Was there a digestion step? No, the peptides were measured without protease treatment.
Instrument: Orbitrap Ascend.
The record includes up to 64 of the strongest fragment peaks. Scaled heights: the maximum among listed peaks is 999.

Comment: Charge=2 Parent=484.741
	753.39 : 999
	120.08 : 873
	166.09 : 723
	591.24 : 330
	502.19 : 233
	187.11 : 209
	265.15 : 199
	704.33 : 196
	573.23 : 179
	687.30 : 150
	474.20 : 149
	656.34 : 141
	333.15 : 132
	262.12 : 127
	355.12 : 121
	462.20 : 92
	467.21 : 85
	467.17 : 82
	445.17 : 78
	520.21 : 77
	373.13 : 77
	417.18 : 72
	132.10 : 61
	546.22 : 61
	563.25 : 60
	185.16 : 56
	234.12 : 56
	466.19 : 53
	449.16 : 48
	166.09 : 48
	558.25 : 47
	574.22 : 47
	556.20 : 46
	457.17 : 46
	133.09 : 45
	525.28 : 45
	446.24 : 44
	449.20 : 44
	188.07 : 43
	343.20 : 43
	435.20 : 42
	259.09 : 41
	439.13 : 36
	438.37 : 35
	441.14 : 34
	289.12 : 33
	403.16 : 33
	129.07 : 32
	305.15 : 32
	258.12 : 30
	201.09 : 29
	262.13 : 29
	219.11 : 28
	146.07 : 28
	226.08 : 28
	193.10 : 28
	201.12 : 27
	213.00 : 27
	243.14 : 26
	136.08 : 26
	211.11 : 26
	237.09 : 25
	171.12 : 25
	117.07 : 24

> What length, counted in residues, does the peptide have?
Residue count: 8.

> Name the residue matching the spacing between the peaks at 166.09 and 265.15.
The peaks are 99.06 apart, matching valine (V) with residue mass 99.07.

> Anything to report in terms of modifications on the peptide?
None to report.

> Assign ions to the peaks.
[(120.08, "Imm-F"), (166.09, "y1"), (219.11, "FA internal"), (234.12, "NF-CO internal"), (259.09, "b2"), (262.12, "NF internal"), (265.15, "y2"), (333.15, "NFA internal"), (355.12, "b3-H2O"), (373.13, "b3"), (462.20, "ENFA internal"), (502.19, "b4-H2O"), (520.21, "b4"), (563.25, "a5"), (573.23, "b5-H2O"), (574.22, "b5-NH3"), (591.24, "b5"), (687.30, "b6-NH3"), (704.33, "b6")]

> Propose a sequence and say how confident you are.
EENFAIVF - very strong, 99%

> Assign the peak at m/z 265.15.
m/z: 265.15 | Ion: y2 | Description: the last 2 residues (VF), charge 1+

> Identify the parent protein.
V-type proton ATPase subunit B, brain isoform (ATP6V1B2, P21281), residues 224 to 231.